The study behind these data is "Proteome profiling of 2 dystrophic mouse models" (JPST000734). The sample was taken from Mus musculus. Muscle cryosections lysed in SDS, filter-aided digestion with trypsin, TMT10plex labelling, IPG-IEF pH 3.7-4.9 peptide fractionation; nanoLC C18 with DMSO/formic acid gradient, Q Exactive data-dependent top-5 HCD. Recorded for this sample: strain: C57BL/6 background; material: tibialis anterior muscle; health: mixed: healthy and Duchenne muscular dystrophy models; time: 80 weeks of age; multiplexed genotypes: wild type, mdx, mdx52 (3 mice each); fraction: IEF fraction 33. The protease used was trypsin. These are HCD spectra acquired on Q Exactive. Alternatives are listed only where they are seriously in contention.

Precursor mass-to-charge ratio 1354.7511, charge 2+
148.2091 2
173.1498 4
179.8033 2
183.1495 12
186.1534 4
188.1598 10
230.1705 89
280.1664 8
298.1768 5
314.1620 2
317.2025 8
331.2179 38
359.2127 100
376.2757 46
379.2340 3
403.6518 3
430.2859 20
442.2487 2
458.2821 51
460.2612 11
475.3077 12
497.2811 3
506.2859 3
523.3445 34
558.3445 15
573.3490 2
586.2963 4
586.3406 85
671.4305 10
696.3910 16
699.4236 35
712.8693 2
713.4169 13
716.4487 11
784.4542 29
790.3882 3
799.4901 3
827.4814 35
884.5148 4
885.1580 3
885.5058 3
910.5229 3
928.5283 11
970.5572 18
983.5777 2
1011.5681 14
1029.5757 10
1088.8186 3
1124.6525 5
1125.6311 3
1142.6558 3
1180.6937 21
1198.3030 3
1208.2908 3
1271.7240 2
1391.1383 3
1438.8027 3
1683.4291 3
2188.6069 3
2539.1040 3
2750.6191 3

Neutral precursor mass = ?
Take the m/z, subtract 1.00728, multiply what remains by 2, and you get 2707.488 Da.

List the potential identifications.
[TMT6plex]-EVQLQTTIEGAEPISVAW[Trp->Kynurenin]FK[TMT6plex] [highly likely, 90%]

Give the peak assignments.
mz,ion
230.17,intact tag
280.17,PIS-H2O internal
298.18,PIS internal
331.22,a1
359.21,b1
376.28,y1
430.29,a2
458.28,b2
523.34,y2
558.34,a3
586.34,b3
671.43,a4
696.39,y3-NH3
699.42,b4
713.42,y3
784.45,y4
799.49,a5
827.48,b5
910.52,b6-H2O
928.53,b6
970.56,y6
1011.57,b7-H2O
1029.58,b7
1124.65,b8-H2O
1125.63,b8-NH3
1142.66,b8
1180.69,y8